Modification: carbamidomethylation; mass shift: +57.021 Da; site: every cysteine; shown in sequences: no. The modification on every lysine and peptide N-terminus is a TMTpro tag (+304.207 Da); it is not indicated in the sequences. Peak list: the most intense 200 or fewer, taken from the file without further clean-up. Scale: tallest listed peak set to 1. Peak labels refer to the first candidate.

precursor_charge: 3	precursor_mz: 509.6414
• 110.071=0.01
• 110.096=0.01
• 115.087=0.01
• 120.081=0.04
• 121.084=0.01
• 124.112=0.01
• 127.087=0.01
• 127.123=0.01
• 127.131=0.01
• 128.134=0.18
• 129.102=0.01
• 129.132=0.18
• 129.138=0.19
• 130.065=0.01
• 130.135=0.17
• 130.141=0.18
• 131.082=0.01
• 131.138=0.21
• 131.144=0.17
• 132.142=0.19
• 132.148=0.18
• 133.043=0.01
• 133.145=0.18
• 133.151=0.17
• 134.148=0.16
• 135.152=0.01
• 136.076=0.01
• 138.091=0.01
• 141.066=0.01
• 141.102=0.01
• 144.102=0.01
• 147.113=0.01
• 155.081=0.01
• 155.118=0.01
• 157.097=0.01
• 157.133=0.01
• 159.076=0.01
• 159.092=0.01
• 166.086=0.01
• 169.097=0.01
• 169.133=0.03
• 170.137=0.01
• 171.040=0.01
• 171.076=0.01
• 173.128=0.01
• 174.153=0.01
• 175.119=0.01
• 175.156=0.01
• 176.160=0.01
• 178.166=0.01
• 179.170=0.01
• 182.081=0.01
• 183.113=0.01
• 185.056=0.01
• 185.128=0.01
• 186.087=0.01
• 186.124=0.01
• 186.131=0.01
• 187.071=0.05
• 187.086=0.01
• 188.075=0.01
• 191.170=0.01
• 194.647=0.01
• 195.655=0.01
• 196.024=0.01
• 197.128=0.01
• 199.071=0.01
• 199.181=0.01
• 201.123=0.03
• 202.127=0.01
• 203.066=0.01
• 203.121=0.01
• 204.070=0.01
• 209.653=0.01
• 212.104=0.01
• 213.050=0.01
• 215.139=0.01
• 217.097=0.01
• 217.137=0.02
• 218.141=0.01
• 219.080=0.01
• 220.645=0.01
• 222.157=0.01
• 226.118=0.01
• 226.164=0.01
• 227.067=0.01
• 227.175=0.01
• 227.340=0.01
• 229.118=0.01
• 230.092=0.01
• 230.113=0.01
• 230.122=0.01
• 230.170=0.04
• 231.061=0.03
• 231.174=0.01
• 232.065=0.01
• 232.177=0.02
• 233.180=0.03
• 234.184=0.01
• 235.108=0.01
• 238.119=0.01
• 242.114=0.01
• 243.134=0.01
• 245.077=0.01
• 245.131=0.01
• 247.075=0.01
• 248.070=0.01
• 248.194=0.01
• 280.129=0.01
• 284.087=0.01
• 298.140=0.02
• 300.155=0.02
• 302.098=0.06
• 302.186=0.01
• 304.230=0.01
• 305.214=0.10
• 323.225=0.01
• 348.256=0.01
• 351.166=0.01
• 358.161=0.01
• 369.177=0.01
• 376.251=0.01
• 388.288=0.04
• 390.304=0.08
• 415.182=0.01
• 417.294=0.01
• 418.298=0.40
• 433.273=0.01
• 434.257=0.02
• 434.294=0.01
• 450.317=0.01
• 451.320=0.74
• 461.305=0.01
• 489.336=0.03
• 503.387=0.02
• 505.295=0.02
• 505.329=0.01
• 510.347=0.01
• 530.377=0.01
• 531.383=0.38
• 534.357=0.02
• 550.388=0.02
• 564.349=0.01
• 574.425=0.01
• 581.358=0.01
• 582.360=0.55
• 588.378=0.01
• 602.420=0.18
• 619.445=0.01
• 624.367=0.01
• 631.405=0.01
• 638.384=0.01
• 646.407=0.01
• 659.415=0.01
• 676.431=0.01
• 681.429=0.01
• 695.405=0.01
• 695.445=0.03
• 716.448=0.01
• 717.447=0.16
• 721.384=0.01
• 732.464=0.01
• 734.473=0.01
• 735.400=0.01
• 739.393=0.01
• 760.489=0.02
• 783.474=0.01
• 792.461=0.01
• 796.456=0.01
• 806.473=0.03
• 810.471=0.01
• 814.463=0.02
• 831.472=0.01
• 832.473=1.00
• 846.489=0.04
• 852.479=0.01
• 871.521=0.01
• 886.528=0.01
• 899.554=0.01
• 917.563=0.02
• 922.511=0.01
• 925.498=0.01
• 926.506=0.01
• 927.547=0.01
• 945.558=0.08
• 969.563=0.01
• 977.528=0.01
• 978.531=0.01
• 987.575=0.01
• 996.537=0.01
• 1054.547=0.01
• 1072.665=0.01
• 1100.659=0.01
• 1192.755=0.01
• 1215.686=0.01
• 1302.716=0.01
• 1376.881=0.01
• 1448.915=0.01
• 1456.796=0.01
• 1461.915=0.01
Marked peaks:
ion	m/z
y1 +K	451.320
y1++	226.164
y2 +M	582.360
y3 +L	695.445
y4 +D	810.471
y5 +D	925.498
y6 +A	996.537
b1 +I	418.298
b2 +I	531.383
b3 +A	602.420
b4 +D	717.447
b5 +D	832.473
b6 +L	945.558
y1-NH3	434.294
y2-H2O	564.349
y4-H2O	792.461
y6-H2O	978.531
b5-H2O	814.463
b6-H2O	927.547
a1	390.304
a2	503.387
a3	574.425
a6	917.563
internal IA-CO	157.133
internal AD-CO	159.076
internal IA	185.128
internal AD	187.071
internal DL-CO	201.123
internal DD-CO	203.066
internal LM-CO	217.137
internal DL	229.118
internal DD	231.061
internal LM	245.131
internal IAD	300.155
internal ADD	302.098
internal IADD	415.182
whole tag	305.214
reporter	127.123
reporter	127.131
reporter	128.134
reporter	129.132
reporter	129.138
reporter	130.135
reporter	130.141
reporter	131.138
reporter	131.144
reporter	132.142
reporter	132.148
reporter	133.145
reporter	133.151
reporter	134.148
reporter	135.152
internal IA iso1	186.131
internal AD iso1	188.075
internal DL-CO iso1	202.127
internal DD-CO iso1	204.070
internal LM-CO iso1	218.141
internal DL iso1	230.122
internal DD iso1	232.065
y5 iso1	926.506
Peptide call: IIADDLMK, probability 99%
Modifications: only the fixed ones; Chemical formula: C56[13C]14H121N11[15N]4O19S; Mass error: -0.7 ppm; Intensity explained: 88%; Bond coverage: 7 of 7; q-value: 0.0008; Measured neutral mass: 1525.902 Da; Stretches of unproven order: none

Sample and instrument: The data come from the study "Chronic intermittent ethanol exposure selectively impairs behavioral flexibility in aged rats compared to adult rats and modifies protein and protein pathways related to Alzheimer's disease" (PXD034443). Species of origin: Rattus norvegicus. Sample conditions: material: hippocampus; time: aged (70 weeks old at start); tmt mix: ethanol gavage and water gavage rats; fraction: 6. Protease used: trypsin. Measured on Q Exactive HF.